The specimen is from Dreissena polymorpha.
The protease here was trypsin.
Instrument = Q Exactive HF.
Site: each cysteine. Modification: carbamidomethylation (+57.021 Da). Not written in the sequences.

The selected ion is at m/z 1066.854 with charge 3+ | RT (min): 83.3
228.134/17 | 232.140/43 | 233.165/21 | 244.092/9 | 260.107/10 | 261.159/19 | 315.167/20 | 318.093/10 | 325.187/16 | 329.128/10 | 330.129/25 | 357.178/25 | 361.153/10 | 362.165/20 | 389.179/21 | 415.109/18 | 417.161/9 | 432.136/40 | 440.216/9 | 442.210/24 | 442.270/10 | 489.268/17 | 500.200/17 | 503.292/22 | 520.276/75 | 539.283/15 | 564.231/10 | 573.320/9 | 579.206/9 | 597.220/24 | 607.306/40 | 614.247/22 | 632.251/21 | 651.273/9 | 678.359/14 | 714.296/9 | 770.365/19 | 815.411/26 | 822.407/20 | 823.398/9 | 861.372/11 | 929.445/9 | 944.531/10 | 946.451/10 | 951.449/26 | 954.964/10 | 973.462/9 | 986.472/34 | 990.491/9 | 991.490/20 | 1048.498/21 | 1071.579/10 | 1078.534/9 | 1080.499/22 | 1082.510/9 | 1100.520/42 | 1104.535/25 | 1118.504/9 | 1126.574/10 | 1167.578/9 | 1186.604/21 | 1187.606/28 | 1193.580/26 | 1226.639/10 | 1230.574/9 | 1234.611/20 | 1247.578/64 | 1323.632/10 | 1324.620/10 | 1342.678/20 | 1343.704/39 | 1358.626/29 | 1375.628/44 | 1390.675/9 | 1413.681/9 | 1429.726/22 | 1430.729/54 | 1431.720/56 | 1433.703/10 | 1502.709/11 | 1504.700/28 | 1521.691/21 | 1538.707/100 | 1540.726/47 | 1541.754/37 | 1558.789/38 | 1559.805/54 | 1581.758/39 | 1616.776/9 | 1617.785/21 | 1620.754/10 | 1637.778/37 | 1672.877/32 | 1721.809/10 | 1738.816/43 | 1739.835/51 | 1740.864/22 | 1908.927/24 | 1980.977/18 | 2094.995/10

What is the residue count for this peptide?
The peptide has 29 residues.

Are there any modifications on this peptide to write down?
No, none.

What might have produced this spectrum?
- SLNSDDVFILDAGLTVYQFNGNHASPFEK, probability 0.99

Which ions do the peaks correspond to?
1538.707 = y13+, 520.276 = y4+, 1247.578 = y11+, 1375.628 = y12+, 1738.816 = y15+, 1100.520 = y10+, 607.306 = y5+, 432.136 = internal NSDD, 1637.778 = y14+, 986.472 = y9+, 1358.626 = y12-NH3+, 815.411 = y7+, 1104.535 = b10+, 330.129 = internal DDV, 357.178 = internal LDAG, 1908.927 = y17+, 614.247 = b6-H2O+, 632.251 = b6+, 1521.691 = y13-NH3+, 315.167 = b3+, 1234.611 = y22++, 991.490 = b9+, 489.268 = internal FILD, 500.200 = b5-NH3+, 678.359 = y6+, 861.372 = b8-NH3+, 1721.809 = y15-NH3+, 2094.995 = y19+, 946.451 = y17-NH3++, 1620.754 = y14-NH3+, 954.964 = y17++, 318.093 = internal SDD, 1433.703 = y26-H2O++, 714.296 = b7-NH3+, 973.462 = b9-H2O+, 1082.510 = y10-H2O+, 417.161 = internal SDDV, 1230.574 = y11-NH3+, 990.491 = y18++, 244.092 = internal DAG, 1390.675 = y25-NH3++, 929.445 = y8+
Probably co-isolated: IASESDESRWPLEIPYQIEEGFDASGIR (3+), giving 503.292 = y5+, 822.407 = y8+, 951.449 = y9+, 1080.499 = y10+, 1193.580 = y11+, 1581.758 = y14+